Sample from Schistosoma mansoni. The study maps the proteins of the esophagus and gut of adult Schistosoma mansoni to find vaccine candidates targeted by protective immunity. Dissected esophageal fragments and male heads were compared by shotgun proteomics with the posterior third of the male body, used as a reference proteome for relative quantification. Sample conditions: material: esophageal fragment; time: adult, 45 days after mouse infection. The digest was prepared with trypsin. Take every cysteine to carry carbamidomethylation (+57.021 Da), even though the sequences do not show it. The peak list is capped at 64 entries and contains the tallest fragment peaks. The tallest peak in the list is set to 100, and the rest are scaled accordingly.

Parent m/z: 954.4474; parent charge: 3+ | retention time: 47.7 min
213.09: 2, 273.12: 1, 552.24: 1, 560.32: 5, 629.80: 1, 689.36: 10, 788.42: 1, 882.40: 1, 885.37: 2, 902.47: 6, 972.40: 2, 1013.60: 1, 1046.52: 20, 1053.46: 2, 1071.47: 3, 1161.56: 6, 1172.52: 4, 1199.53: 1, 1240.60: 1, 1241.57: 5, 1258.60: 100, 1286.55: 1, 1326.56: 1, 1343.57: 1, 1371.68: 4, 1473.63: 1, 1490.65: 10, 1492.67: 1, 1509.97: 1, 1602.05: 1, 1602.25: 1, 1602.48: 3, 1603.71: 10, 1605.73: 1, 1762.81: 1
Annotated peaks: 560.32 y5 | 689.36 y6 +E | 788.42 y7 +V | 902.47 y8 +N | 1046.52 y10 +GS | 1161.56 y11 +D | 1258.60 y12 +P | 629.80 y12++ | 1371.68 y13 +I | 885.37 b9 | 972.40 b10 +S | 1071.47 b11 +V | 1172.52 b12 +T | 1286.55 b13 +N | 1343.57 b14 +G | 1490.65 b15 +F | 1603.71 b16 +I | 1240.60 y12-H2O | 1241.57 y12-NH3 | 1053.46 b11-H2O | 1326.56 b14-NH3 | 1473.63 b15-NH3 | 213.09 int(PD) | 273.12 int(TNG)
ID: SGTSETGQHSVTNGFIPDGSNVESNLAR (99%)
Modifications: none
Bond coverage: 14 of 27
Measured neutral mass: 2860.320 Da
Residues whose order the peaks leave open: S1-H9, G19-S20, S24-R28